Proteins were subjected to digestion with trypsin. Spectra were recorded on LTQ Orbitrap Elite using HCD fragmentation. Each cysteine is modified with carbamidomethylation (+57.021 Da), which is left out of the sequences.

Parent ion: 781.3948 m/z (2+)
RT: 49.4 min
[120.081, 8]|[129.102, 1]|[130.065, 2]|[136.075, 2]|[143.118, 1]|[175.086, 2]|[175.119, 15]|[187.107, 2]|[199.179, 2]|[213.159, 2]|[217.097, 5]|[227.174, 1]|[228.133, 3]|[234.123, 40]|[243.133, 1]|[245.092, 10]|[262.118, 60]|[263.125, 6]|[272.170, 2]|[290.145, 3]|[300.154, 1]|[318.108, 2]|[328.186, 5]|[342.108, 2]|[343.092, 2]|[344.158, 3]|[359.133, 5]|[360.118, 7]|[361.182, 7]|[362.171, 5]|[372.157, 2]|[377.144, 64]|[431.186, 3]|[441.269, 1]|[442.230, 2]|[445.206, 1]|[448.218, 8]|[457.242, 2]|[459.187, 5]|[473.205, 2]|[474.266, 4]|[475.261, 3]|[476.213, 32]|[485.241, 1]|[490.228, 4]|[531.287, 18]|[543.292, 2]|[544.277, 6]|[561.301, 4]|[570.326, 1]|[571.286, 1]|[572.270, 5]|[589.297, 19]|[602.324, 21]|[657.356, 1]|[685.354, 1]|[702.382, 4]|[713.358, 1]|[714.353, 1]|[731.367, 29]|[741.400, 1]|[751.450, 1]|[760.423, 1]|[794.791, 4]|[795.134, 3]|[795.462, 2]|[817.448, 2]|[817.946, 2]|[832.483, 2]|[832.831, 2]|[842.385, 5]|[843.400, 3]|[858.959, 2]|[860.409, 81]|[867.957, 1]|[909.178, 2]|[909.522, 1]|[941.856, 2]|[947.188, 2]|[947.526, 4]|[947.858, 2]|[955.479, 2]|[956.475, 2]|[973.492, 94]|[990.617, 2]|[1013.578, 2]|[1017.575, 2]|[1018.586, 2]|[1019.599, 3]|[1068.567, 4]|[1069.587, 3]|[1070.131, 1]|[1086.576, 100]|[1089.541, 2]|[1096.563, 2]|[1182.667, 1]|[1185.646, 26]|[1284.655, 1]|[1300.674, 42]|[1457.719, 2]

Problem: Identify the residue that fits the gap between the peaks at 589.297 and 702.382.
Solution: For a gap of 113.085, the match is leucine or isoleucine (L/I), with residue mass 113.084.

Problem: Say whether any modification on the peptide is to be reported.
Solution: No, none to report.

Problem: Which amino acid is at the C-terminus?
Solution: R, arginine.

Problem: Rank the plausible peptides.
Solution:
1. NFDVLIEEAGLADR 99%

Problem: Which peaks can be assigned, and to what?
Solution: y10+ at 1086.58; y9+ at 973.49; y8+ at 860.41; b3+ at 377.14; b2+ at 262.12; y12+ at 1300.67; a2+ at 234.12; b4+ at 476.21; y7+ at 731.37; y11+ at 1185.65; y6+ at 602.32; b5+ at 589.30; y5+ at 531.29; y1+ at 175.12; b2-NH3+ at 245.09; imm F at 120.08; a4+ at 448.22; y3+ at 361.18; b3-NH3+ at 360.12; b4-NH3+ at 459.19; b3-H2O+ at 359.13; FDV internal at 362.17; b5-NH3+ at 572.27; DVL internal at 328.19; a5+ at 561.30; b6+ at 702.38; y4+ at 474.27; y10-H2O+ at 1068.57; y2+ at 290.15; y3-NH3+ at 344.16; VL internal at 213.16; y9-H2O+ 13C at 956.48; LI-CO internal at 199.18; y9-H2O+ at 955.48; y4-NH3+ at 457.24; IE internal at 243.13; b5-H2O+ at 571.29; y7-H2O+ at 713.36; DVLI internal at 441.27; LAD internal at 300.15; LI internal at 227.17; b6-NH3+ at 685.35

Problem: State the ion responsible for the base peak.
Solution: At m/z 1086.576: y10+, corresponding to the last 10 residues (LIEEAGLADR), charge 1+.

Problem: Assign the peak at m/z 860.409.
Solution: What appears at m/z 860.409 is y8+, namely the last 8 residues (EEAGLADR), charge 1+.

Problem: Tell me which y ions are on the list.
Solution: y1, y2, y3, y4, y5, y6, y7, y8, y9, y10, y11 and y12.